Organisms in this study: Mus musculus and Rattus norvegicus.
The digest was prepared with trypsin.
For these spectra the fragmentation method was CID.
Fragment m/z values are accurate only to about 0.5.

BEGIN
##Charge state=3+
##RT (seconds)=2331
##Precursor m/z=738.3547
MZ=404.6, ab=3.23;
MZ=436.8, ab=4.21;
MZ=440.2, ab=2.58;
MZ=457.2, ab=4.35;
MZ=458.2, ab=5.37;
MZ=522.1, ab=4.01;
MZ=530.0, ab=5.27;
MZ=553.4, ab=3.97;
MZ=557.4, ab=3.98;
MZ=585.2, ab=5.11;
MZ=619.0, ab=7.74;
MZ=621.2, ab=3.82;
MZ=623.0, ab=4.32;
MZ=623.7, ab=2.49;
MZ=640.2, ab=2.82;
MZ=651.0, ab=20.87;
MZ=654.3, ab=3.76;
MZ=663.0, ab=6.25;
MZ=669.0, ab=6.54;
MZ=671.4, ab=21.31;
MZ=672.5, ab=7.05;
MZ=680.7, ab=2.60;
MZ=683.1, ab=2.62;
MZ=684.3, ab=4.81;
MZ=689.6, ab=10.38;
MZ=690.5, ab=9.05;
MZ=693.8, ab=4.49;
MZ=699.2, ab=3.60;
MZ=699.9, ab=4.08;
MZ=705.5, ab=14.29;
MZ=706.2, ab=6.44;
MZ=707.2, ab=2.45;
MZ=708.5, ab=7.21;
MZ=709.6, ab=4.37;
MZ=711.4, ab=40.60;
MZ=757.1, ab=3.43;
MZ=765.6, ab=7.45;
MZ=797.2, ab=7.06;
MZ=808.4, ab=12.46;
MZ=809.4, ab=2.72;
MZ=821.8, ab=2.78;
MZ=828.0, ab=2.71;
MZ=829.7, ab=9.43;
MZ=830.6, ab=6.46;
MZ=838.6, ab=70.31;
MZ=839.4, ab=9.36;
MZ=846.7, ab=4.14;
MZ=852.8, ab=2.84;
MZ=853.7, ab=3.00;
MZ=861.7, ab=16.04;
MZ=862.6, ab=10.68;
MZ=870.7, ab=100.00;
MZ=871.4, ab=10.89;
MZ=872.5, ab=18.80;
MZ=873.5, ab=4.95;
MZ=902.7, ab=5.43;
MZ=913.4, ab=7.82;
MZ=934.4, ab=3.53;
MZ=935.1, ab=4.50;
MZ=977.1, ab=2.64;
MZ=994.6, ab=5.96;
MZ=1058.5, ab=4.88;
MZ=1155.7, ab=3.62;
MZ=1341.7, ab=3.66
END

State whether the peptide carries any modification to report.
Yes. Present: oxidation on M16.

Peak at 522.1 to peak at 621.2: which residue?
The spacing comes out at 99.1. That corresponds to valine (V), residue mass 99.1.

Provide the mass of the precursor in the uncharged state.
The calculation (m/z − 1.00728) × 3 returns 2212.042 Da.

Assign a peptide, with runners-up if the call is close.
GSSNKPLNDNQWHNVM[Oxidation]ISR - 99%

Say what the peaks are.
* 522.1 = y(4)
* 621.2 = y(5)
* 872.5 = y(7)
* 1058.5 = y(8)
* 651.0 = y(10)^2
* 708.5 = y(11)^2
* 765.6 = y(12)^2
* 870.7 = y(14)^2
* 684.3 = b(7)
* 913.4 = b(9)
* 1155.7 = b(11)
* 1341.7 = b(12)
* 671.4 = b(12)^2
* 861.7 = y(14)-H2O^2
* 873.5 = y(7) isotope

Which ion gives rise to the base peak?
The ion y(14)^2 accounts for m/z 870.7: the last 14 residues (PLNDNQWHNVMISR), charge 2+.

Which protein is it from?
Neurexin-1 (Nrxn1, Q9CS84, Mus musculus), residues 984 to 1002 (other genes whose proteins hold it: 2).

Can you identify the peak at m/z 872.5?
mz=872.5; ion=y(7); description=the last 7 residues (HNVMISR), charge 1+

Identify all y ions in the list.
y4, y5, y7, y8, y10, y11, y12 and y14.